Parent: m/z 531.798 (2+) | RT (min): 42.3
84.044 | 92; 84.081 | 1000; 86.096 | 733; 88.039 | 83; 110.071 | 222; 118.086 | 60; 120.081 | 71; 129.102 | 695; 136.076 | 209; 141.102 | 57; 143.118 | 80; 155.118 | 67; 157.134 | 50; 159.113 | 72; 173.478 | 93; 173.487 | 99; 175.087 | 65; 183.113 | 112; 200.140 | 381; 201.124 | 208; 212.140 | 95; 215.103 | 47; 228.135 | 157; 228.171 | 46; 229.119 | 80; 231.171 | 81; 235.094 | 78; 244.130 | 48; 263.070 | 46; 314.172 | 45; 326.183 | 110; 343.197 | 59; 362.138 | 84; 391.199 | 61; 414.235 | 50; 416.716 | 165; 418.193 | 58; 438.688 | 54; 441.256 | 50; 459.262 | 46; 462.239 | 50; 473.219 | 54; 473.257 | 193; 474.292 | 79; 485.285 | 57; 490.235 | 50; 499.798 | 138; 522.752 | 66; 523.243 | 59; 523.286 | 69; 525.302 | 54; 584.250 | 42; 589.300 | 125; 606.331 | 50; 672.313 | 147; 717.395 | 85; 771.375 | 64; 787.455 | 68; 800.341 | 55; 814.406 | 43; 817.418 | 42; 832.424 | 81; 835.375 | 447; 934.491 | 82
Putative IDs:
* KM[+15.9949]DVVKDLV (high)
Chemical formula: C46H83N11O15S; Monoisotopic mass: 1061.5791 Da; Share of listed intensity explained: 43%; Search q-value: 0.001; Source protein: Protein SCAI (SCAI, Q8N9R8); Location: 194-202; Taxon: Homo sapiens; Observed mass: 1061.581 Da
Peaks accounted for: immonium K-17 (84.081); immonium L/I (86.096); immonium D (88.039); y1 (118.086); b2-64 (212.140); y2 (231.171); int DVV (314.172); int VKD (343.197); int M[+15.9949]DV (362.138); b7^2 (416.716); a4 (462.239); b8^2 (473.257); y4 (474.292); b4 (490.235); precursor-64^2 (499.798); precursor-17^2 (523.286); b5-64 (525.302); b5 (589.300); b6 (717.395); y7 (787.455); b7-18 (814.406); b7 (832.424); y8 (934.491)
Probably mixed in: NLYAQM[+15.9949]HGL/2 at m/z 531.76, with b2 (228.135); y3 (326.183); b3 (391.199); y4 (473.219); y6 (672.313); y7 (835.375)

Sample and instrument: Sample: Homo sapiens. Sample details: run type: fraction series; strain: SK-N-MC expressing HLA-A*02:01; material: cells; health: Ewing sarcoma; treatment: interferon gamma; dose: 100 IU/mL; time: 24 h; extract: HLA class I peptides (bb7.2 immunoprecipitation); fraction: 1. The peptides went into the measurement without being digested by a protease. Run on Orbitrap Fusion, fragmented with HCD.